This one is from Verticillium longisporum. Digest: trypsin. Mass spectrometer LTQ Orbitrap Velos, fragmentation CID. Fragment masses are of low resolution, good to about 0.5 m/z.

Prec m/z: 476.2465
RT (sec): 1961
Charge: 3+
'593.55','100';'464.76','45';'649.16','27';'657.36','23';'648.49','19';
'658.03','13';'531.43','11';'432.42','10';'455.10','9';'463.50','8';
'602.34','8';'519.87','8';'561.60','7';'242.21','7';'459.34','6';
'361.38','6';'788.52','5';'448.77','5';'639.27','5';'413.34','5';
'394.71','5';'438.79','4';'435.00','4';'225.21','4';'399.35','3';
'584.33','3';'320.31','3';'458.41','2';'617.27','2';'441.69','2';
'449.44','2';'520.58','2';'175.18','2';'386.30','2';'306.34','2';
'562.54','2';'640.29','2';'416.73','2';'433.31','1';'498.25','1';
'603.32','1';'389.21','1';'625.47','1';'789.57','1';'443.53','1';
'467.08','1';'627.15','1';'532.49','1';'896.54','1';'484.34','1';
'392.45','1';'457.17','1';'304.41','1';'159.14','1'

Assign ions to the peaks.
y9++ 593.55
y10++ 657.36
y10-H2O++ 648.49
y4 531.43
y3 432.42
y7++ 463.50
y5 602.34
y8++ 519.87
b2 242.21
a3 361.38
y6 788.52
b7++ 448.77
b5 639.27
b6++ 413.34
y6++ 394.71
y10+++ 438.79
b2-NH3 225.21
b5++ 320.31
b5 iso1 640.29
y3 iso1 433.31
y5 iso1 603.32
y6 iso1 789.57
y4 iso1 532.49

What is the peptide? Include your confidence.
IQM[Oxidation]LHWAVQER
Estimated confidence: 0.99
Alternative assignments: none